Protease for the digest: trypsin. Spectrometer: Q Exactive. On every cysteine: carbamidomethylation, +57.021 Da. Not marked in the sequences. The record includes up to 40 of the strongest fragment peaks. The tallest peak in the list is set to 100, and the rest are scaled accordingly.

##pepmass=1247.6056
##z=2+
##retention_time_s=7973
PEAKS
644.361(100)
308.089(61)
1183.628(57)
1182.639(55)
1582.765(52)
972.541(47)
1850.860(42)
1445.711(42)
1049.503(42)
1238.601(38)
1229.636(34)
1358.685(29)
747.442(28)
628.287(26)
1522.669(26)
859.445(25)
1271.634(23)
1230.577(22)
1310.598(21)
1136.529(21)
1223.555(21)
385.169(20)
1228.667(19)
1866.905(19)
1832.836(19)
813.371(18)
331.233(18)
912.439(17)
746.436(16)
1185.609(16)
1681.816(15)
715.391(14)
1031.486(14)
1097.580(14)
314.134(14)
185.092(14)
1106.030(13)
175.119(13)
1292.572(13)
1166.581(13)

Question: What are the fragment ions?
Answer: 331.233 y3 +ALK | 644.361 y6 +PSE | 715.391 y7 +A | 859.445 y9 +GS | 972.541 y10 +L | 1271.634 y13 +SPD | 1358.685 y14 +S | 1445.711 y15 +S | 1582.765 y16 +H | 1681.816 y17 +V | 1866.905 y19 +NA | 1106.030 y23^2+ | 185.092 b2 +PS | 628.287 b7 | 813.371 b9 +NA | 912.439 b10 +V | 1049.503 b11 +H | 1136.529 b12 +S | 1223.555 b13 +S | 1310.598 b14 +S | 1522.669 b16 +PD | 1850.860 b20 | 1031.486 b11-H2O | 1292.572 b14-H2O | 1832.836 b20-H2O | 1238.601 prec-H2O^2+ | 314.134 PSE internal | 385.169 APSE internal

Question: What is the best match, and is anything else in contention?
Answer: PSVTAGDNAVHSSSPDLGSAPSEALK
P(correct): 99%